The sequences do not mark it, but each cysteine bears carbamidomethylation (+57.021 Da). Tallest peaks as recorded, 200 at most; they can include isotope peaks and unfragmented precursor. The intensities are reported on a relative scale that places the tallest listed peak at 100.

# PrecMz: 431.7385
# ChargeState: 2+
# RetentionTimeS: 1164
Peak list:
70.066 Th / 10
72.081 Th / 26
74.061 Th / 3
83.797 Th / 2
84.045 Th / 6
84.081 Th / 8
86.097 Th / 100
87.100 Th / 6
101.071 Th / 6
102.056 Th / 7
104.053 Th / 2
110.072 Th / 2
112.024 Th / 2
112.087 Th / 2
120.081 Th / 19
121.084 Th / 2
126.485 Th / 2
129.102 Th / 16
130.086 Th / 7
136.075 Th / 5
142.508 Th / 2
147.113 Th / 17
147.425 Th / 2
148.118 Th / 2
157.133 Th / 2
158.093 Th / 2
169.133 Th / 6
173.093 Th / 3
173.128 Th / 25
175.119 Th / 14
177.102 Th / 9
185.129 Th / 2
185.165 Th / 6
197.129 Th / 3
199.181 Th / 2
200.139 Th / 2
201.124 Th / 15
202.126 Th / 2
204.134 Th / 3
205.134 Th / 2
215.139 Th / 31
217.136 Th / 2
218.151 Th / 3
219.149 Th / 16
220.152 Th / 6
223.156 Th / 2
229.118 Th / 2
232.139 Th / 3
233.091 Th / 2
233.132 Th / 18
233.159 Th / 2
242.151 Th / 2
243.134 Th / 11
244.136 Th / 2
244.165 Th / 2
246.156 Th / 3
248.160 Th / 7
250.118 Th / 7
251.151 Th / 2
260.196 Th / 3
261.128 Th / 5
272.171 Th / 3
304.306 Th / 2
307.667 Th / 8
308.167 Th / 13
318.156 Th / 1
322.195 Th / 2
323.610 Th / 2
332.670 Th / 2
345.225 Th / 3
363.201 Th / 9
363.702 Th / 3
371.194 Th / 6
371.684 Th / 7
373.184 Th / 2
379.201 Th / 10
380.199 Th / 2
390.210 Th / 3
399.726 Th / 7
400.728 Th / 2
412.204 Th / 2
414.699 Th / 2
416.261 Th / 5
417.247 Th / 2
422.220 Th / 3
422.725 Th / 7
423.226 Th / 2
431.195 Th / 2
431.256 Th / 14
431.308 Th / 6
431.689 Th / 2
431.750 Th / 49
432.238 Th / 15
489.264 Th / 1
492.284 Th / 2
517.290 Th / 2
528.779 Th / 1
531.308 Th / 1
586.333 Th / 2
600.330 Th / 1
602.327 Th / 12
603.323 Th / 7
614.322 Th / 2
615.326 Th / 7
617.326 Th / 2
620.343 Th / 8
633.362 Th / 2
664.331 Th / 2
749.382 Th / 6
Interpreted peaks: 147.113 -> y1 | 248.160 -> y2 | 379.201 -> y3 | 492.284 -> y4 | 620.343 -> y5 | 749.382 -> y6 | 243.134 -> b2 | 371.194 -> b3 | 129.102 -> y1-H2O | 130.086 -> y1-NH3 | 602.327 -> y5-H2O | 215.139 -> a2 | 74.061 -> Imm-T | 84.045 -> Imm-E-H2O | 84.081 -> Imm-K-NH3 | 86.097 -> Imm-L/I | 101.071 -> Imm-Q | 102.056 -> Imm-E | 104.053 -> Imm-M | 87.100 -> Imm-L/I isotope | 148.118 -> y1 isotope | 244.136 -> b2 isotope
Matches:
1. LEQIMTK - confident
Modified residues: none
Share of listed intensity explained: 37%
Backbone bonds with an ion: 6 of 6
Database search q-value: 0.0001
Protein match: Inosine-5'-monophosphate dehydrogenase (PSYICH_LOCUS4402, A0A9P0CPT9)
Location: 192-198
Species: Psylliodes chrysocephalus
Observed mass: 861.462 Da

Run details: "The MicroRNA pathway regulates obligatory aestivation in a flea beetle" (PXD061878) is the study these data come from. The sample was sourced from Psylliodes chrysocephalus. Sample conditions: material: whole body, adult females (pool of 4). Protease for the digest: trypsin. The measurements used Q Exactive as the mass spectrometer and HCD for fragmentation.